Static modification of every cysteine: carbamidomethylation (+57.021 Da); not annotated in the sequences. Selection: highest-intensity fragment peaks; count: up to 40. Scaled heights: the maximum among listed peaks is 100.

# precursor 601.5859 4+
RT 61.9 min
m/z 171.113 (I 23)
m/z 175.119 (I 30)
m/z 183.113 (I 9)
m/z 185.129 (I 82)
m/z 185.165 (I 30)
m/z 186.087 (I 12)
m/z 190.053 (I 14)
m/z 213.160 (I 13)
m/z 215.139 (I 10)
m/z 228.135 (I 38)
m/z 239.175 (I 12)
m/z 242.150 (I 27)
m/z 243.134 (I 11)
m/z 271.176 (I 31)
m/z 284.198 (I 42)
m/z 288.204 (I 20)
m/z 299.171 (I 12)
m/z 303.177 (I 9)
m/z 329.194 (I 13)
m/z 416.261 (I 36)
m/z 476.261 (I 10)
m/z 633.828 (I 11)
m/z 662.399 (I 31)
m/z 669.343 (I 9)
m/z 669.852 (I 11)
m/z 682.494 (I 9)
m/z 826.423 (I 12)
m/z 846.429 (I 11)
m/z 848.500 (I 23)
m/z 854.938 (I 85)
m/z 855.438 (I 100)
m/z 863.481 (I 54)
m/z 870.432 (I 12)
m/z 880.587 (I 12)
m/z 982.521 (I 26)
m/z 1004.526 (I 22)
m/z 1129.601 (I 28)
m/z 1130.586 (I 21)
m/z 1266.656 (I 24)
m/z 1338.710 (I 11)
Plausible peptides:
1. IAVIGAGIGGSAVAHFLQQHFGPR [probable]
Modifications: none
Error: +7.2 ppm
Share of listed intensity explained: 57%
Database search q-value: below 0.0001
Source protein: Prenylcysteine oxidase 1-like (Pcyox1l, Q8C7K6)
Protein positions: 29-52
Precursor neutral mass: 2402.314 Da
Residues the ladder does not order: I1-A2, I4-I8, G10-V13, L17-H20, G22-P23
Marked peaks:
855.44	y16 2+ M+1
854.94	y16 2+
185.13	b2
284.20	b3
228.14	GIG internal
175.12	y1
1129.60	y9
242.15	IGA internal
982.52	y8
1266.66	y10
329.19	y3
299.17	IGAG internal
826.42	y15 2+
186.09	GAG internal
846.43	y16-NH3 2+
633.83	y10 2+
476.26	y4
669.34	y11 2+

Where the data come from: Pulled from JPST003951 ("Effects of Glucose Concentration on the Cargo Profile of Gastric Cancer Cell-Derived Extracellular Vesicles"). The analysed material came from Mus musculus. Protein digestion was performed with trypsin. The instrument was Q Exactive.